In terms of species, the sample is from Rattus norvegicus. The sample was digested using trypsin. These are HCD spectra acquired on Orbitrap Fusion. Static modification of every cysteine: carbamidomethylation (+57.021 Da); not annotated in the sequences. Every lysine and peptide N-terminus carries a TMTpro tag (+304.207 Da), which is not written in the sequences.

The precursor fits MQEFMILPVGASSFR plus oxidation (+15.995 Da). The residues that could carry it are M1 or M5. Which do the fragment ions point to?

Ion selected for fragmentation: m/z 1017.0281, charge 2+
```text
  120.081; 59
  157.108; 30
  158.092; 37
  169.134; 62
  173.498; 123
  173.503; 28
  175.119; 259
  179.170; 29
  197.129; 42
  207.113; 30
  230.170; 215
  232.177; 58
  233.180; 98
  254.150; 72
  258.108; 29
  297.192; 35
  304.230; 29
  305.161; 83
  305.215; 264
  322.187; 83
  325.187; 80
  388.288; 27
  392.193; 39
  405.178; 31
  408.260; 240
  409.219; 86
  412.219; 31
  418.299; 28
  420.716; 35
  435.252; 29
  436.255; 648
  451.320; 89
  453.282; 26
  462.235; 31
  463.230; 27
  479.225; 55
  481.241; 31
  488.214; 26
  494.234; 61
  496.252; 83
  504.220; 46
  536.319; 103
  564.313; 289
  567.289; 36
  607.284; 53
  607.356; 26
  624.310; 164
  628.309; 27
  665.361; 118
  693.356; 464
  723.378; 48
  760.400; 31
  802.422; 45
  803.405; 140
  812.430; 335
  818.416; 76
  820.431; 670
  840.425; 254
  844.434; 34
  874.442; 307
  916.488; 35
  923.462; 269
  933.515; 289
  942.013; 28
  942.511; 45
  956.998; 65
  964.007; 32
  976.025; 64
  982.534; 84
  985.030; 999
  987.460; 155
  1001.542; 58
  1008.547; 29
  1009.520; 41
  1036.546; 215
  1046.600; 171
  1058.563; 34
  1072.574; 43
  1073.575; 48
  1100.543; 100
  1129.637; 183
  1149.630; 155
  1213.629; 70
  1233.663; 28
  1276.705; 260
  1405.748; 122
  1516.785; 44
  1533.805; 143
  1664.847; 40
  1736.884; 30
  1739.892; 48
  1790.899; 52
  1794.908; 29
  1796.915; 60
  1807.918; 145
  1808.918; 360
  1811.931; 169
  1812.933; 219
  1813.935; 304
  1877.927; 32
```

Take b1 at 436.255, b2 at 564.313 and b3 at 693.356: this evidence fits M5 and not M1. With the modification at M5, the peptide reads MQEFM[Oxidation]ILPVGASSFR.

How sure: almost certain
Fragment annotation: 120.081 (Imm-F) | 157.108 (y1-H2O) | 158.092 (y1-NH3) | 169.134 (internal PV-CO) | 175.119 (y1) | 197.129 (internal PV) | 254.150 (internal PVG) | 258.108 (internal QE) | 305.161 (y2-NH3) | 305.215 (whole tag) | 322.187 (y2) | 325.187 (internal PVGA) | 392.193 (y3-NH3) | 405.178 (internal QEF) | 408.260 (a1) | 409.219 (y3) | 412.219 (internal PVGAS) | 436.255 (b1) | 479.225 (y4-NH3) | 496.252 (y4) | 536.319 (a2) | 564.313 (b2) | 567.289 (y5) | 607.284 (y6-NH3) | 624.310 (y6) | 665.361 (a3) | 693.356 (b3) | 723.378 (y7) | 802.422 (y8-H2O) | 803.405 (y8-NH3) | 812.430 (a4) | 820.431 (y8) | 840.425 (b4) | 916.488 (y9-NH3) | 923.462 (b5-CH4SO) | 933.515 (y9) | 985.030 (precursor-CH4SO 2+) | 987.460 (b5) | 1036.546 (b6-CH4SO) | 1046.600 (y10) | 1100.543 (b6) | 1129.637 (y11-CH4SO) | 1149.630 (b7-CH4SO) | 1213.629 (b7) | 1276.705 (y12-CH4SO) | 1405.748 (y13-CH4SO) | 1533.805 (y14-CH4SO)